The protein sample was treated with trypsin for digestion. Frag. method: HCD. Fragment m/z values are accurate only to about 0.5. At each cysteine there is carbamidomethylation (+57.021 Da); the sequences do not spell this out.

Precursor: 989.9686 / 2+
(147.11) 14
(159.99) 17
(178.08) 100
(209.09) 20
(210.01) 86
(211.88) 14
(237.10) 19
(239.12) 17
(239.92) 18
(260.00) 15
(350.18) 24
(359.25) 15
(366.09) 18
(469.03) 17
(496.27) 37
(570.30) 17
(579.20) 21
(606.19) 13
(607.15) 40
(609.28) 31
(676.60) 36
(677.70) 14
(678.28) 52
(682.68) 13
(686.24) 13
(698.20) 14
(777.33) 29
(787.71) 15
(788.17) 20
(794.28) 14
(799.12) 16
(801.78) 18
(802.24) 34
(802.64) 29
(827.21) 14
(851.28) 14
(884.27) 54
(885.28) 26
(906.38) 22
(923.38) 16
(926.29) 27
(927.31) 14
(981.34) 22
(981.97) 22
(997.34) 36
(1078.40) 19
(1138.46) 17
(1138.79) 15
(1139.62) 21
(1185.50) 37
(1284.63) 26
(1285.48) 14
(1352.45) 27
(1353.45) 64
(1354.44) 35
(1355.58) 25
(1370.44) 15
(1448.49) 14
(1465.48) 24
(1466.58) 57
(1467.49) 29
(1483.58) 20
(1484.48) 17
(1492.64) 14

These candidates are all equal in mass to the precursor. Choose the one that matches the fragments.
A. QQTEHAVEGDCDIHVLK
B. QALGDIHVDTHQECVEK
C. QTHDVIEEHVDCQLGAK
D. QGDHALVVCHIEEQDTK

Option A: QQTEHAVEGDCDIHVLK. Matched b and y fragment ions: 17 for A, 3 for B, 5 for C and 2 for D.

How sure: 0.99
What each peak is: 147.11 (y1), 239.12 (b2-18), 260.00 (y2), 359.25 (y3), 496.27 (y4), 606.19 (b5-18), 607.15 (b5-17), 609.28 (y5), 678.28 (y12(2+) or b6-17), 777.33 (b7-17), 794.28 (b7), 884.27 (y7), 885.28 (y7 M+1), 906.38 (b8-17), 923.38 (b8), 1078.40 (b10-17), 1185.50 (y10), 1284.63 (y11), 1285.48 (y11 M+1), 1352.45 (b12-18), 1353.45 (b12-17), 1354.44 (b12-17 M+1), 1355.58 (y12), 1370.44 (b12), 1465.48 (b13-18), 1466.58 (b13-17), 1467.49 (b13-17 M+1), 1483.58 (b13), 1484.48 (b13 M+1), 1492.64 (y13)